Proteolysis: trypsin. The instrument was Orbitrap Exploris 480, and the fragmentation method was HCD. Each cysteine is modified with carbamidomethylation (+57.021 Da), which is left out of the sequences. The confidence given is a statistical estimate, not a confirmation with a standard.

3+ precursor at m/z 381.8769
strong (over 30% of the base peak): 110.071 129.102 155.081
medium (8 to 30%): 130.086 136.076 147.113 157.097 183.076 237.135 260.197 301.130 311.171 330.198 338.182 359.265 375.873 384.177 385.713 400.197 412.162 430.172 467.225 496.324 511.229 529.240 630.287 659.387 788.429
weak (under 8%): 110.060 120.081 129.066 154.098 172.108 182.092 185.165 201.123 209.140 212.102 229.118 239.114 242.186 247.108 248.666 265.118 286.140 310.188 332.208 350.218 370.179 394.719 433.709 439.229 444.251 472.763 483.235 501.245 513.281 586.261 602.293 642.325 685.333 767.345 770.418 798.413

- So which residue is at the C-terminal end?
  K (lysine).

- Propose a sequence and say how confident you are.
  1. QAGVEYHVLK [99%]

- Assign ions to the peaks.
  110.071 Imm-H
129.066 internal-AG
129.102 y1-H2O
130.086 y1-NH3
136.076 Imm-Y
147.113 y1
157.097 internal-GV
172.108 a2
182.092 b2-H2O
183.076 b2-NH3
201.123 internal-VE-CO
209.140 internal-HV-CO
229.118 internal-VE
237.135 internal-HV
239.114 b3-H2O
242.186 y2-H2O
248.666 y4++
260.197 y2
286.140 internal-GVE
301.130 internal-YH
330.198 y5++
338.182 b4-H2O
350.218 internal-HVL
359.265 y3
375.873 prec-H2O+++
384.177 b7-H2O++
385.713 y6-H2O++
394.719 y6++
400.197 internal-YHV
412.162 internal-EYH-H2O
430.172 internal-EYH
433.709 b8-H2O++
444.251 y7++
467.225 b5-H2O
472.763 y8++
496.324 y4
513.281 internal-YHVL
529.240 internal-VEYH
630.287 b6-H2O
659.387 y5
767.345 b7-H2O
770.418 y6-H2O
788.429 y6

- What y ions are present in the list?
  y1, y2, y3, y4, y5, y6, y7 and y8.

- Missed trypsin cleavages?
  No missed cleavages.

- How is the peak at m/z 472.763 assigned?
  Ion: y8++. m/z: 472.763. Corresponds to the last 8 residues (GVEYHVLK), charge 2+.